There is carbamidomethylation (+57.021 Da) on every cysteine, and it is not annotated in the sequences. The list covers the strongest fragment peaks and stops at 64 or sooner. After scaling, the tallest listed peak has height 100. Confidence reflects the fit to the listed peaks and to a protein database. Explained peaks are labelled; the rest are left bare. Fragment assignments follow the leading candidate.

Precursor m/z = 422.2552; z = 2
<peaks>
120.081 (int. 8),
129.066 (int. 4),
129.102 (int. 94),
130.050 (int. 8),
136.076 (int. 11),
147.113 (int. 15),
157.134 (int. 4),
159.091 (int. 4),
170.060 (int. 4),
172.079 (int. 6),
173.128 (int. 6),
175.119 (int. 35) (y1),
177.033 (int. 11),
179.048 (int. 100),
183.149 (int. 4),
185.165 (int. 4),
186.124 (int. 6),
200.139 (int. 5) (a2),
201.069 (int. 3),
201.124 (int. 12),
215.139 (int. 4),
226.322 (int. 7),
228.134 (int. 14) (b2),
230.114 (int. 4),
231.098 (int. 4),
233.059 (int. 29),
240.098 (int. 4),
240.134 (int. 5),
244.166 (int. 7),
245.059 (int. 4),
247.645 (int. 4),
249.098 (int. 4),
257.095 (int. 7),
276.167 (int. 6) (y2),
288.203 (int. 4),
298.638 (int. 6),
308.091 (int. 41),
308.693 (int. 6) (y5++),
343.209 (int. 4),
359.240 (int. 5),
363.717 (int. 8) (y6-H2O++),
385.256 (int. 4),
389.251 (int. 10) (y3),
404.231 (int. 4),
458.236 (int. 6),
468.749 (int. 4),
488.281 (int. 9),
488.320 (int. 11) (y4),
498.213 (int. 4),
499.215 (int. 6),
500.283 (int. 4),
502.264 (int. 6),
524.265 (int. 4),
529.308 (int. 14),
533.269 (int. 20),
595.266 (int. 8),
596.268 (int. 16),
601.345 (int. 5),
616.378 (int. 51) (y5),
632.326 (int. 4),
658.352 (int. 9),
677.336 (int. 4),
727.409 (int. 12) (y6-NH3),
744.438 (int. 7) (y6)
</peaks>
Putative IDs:
1) VQQVLTR 0.99
Modified residues: none
Calculated monoisotopic mass: 842.4974 Da
Precursor error: -1.8 ppm
Observed mass: 842.496 Da

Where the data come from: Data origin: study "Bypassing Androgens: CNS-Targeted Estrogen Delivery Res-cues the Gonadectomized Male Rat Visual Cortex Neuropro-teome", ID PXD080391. The sample was prepared from Rattus norvegicus. The study asks how androgen deprivation by orchiectomy changes the visual cortex proteome of male Brown Norway rats. It also tests whether brain-targeted estradiol delivery from DHED prodrug eye drops reverses these changes. The discovery comparison is intact (naive) versus orchiectomized rats, n=5 each; a second set compares orchiectomized rats given DHED or vehicle eye drops for 21 days. Sample details: strain: Brown Norway; material: visual cortex. Enzymatic digestion was performed using trypsin. Acquisition instrument: Orbitrap Exploris 480.